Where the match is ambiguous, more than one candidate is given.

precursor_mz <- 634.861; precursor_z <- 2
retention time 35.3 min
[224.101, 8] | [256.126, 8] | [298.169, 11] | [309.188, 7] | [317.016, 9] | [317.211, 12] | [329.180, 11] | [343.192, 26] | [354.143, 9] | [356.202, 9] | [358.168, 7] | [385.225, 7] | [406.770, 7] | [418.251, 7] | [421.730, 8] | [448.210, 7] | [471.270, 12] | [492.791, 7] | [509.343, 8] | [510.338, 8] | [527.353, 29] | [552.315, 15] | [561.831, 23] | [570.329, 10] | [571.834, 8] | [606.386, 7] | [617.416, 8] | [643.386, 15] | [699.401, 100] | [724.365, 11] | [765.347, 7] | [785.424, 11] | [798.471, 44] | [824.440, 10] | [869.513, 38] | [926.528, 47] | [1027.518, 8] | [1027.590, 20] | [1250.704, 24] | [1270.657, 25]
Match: GALTGAVGDPILGK
Confidence in the match: 90%
Mods: none; Share of listed intensity explained: 59%; Source protein: Phosphoserine phosphatase (CCNA_02182, A0A0H3C974); Measured neutral mass: 1267.707 Da; Order not shown by the fragments: G1-L3, G8-D9, P10-K14
Peak identities:
[224.101, 8] = unassigned | [256.126, 8] = unassigned | [298.169, 11] = unassigned | [309.188, 7] = unassigned | [317.016, 9] = unassigned | [317.211, 12] = unassigned | [329.180, 11] = int. TGAV | [343.192, 26] = b4 | [354.143, 9] = unassigned | [356.202, 9] = unassigned | [358.168, 7] = unassigned | [385.225, 7] = unassigned | [406.770, 7] = unassigned | [418.251, 7] = unassigned | [421.730, 8] = unassigned | [448.210, 7] = unassigned | [471.270, 12] = unassigned | [492.791, 7] = unassigned | [509.343, 8] = unassigned | [510.338, 8] = y5-17 | [527.353, 29] = y5 | [552.315, 15] = b7-18 | [561.831, 23] = y12-18^2 | [570.329, 10] = b7 | [571.834, 8] = unassigned | [606.386, 7] = unassigned | [617.416, 8] = unassigned | [643.386, 15] = unassigned | [699.401, 100] = y7 | [724.365, 11] = b9-18 | [765.347, 7] = unassigned | [785.424, 11] = unassigned | [798.471, 44] = y8 | [824.440, 10] = unassigned | [869.513, 38] = y9 | [926.528, 47] = y10 | [1027.518, 8] = unassigned | [1027.590, 20] = y11 | [1250.704, 24] = unassigned | [1270.657, 25] = unassigned

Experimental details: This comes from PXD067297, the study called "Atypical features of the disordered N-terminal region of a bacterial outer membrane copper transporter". The sample derives from Caulobacter vibrioides NA1000. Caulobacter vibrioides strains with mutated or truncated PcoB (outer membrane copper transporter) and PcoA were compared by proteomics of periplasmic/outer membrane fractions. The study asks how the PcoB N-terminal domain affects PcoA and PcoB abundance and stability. Conditions of this sample: strain: NA1000; medium: PYE. The proteins underwent trypsin digestion. These spectra were measured on timsTOF Pro.